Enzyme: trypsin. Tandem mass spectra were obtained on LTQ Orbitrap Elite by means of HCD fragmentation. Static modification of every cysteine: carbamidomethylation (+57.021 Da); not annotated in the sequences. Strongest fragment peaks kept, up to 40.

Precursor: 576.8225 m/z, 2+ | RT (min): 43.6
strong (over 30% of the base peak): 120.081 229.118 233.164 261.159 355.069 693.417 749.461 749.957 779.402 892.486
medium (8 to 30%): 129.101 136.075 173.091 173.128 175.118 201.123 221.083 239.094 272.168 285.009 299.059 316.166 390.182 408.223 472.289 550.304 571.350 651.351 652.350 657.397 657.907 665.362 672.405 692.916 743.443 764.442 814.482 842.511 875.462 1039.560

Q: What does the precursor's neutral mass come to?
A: 1151.630 Da [(m/z − 1.00728) × 2].

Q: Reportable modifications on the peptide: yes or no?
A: No, none.

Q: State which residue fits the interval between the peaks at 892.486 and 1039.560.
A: The distance between the peaks is 147.074, which fits the residue mass of phenylalanine (F), 147.068.

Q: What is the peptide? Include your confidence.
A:
* LFINSGLGFGK [almost certain]

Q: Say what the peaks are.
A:
- 120.081: imm. F
- 129.101: y(1)-H2O
- 233.164: a(2)
- 261.159: b(2)
- 408.223: y(4)
- 665.362: y(7)
- 779.402: y(8)
- 875.462: y(9)-NH3
- 892.486: y(9)
- 1039.560: y(10)

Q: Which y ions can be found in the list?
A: y4, y7, y8, y9 and y10.